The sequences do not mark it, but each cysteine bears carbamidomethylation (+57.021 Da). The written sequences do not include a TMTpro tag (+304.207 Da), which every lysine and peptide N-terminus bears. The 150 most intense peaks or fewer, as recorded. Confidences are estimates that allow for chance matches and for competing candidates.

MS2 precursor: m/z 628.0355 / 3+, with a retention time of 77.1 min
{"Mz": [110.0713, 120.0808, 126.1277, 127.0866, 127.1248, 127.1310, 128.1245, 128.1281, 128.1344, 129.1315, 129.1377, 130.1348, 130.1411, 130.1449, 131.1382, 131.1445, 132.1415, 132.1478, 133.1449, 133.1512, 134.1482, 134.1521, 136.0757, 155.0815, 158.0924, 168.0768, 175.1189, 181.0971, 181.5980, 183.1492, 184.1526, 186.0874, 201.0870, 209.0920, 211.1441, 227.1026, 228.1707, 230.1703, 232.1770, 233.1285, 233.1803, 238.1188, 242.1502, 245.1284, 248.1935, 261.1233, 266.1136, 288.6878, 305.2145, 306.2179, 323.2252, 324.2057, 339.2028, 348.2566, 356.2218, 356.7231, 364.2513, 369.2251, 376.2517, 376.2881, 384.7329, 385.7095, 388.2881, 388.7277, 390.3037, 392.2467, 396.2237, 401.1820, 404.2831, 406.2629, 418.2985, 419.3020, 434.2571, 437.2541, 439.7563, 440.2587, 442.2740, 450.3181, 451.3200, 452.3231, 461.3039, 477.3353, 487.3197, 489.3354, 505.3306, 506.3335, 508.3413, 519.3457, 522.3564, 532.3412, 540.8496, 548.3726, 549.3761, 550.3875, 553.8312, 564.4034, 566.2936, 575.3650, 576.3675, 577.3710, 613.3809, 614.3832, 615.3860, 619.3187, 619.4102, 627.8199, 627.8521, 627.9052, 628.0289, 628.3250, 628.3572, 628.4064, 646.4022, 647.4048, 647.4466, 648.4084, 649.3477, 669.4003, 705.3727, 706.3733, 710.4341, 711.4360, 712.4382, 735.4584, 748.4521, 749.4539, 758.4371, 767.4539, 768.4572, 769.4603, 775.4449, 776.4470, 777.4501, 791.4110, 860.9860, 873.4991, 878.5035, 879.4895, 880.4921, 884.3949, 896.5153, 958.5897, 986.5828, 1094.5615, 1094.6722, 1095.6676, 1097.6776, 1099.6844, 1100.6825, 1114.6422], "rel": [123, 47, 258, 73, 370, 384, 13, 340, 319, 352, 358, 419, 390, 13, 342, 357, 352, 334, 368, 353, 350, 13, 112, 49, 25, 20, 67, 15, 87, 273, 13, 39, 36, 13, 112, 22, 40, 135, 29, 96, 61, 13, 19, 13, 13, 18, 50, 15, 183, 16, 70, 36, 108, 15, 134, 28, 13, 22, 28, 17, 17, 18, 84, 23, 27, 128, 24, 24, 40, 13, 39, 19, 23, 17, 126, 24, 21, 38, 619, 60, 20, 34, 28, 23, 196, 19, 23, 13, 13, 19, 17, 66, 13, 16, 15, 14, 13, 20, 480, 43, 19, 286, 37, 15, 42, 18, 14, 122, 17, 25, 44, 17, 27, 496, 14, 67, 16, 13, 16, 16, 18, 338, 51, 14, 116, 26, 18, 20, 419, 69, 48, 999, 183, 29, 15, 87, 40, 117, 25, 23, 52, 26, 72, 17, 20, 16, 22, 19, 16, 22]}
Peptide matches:
- SLAAEPIQGPYK (99%)
Calculated mass: 1881.0857 Da
Error: -0.5 ppm
Bonds covered: 11 of 11
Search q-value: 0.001
Measured neutral mass: 1881.085 Da
Cleavage: one end was not made by the enzyme
Order taken from the database: none
Fragment assignments: 451.3200 y1, 614.3832 y2, 711.4360 y3, 356.2218 y3^2, 768.4572 y4, 384.7329 y4^2, 896.5153 y5, 553.8312 y7^2, 392.2467 b1, 505.3306 b2, 576.3675 b3, 647.4048 b4, 776.4470 b5, 873.4991 b6, 986.5828 b7, 1114.6422 b8, 879.4895 y5-NH3, 487.3197 b2-H2O, 758.4371 b5-H2O, 364.2513 a1, 477.3353 a2, 548.3726 a3, 619.4102 a4, 748.4521 a5, 958.5897 a7, 127.0866 internal GP-CO, 155.0815 internal GP, 158.0924 internal QG-CO, 183.1492 internal PI-CO, 186.0874 internal QG, 201.0870 internal AE, 209.0920 internal EP-H2O, 211.1441 internal PI, 227.1026 internal EP, 233.1285 internal PY-CO, 242.1502 internal IQ, 261.1233 internal PY, 339.2028 internal PIQ, 396.2237 internal PIQG, 136.0757 imm Y, 305.2145 tag ion, 126.1277 reporter, 127.1248 reporter, 127.1310 reporter, 128.1245 reporter, 128.1281 reporter, 128.1344 reporter, 129.1315 reporter, 129.1377 reporter, 130.1348 reporter, 130.1411 reporter, 130.1449 reporter, 131.1382 reporter, 131.1445 reporter, 132.1415 reporter, 132.1478 reporter, 133.1449 reporter, 133.1512 reporter, 134.1482 reporter, 134.1521 reporter, 184.1526 internal PI-CO+i, 306.2179 tag ion+i, 356.7231 y3^2+i, 452.3231 y1+i, 506.3335 b2+i, 549.3761 a3+i, 577.3710 b3+i, 615.3860 y2+i, 648.4084 b4+i, 712.4382 y3+i, 749.4539 a5+i, 769.4603 y4+i, 777.4501 b5+i, 880.4921 y5-NH3+i

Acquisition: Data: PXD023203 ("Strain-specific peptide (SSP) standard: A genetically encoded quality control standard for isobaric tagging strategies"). Taxon: Mus musculus. Sample details: material: liver; mixed channels: liver from 8 mouse strains (129S1/SvImJ, A/J, C57BL/6J, CAST/EiJ, NOD/ShiLtJ, NZO/HlLtJ, PWK/PhJ, WSB/EiJ). Protein cleavage by trypsin. Fragmentation: HCD; instrument: Orbitrap Eclipse.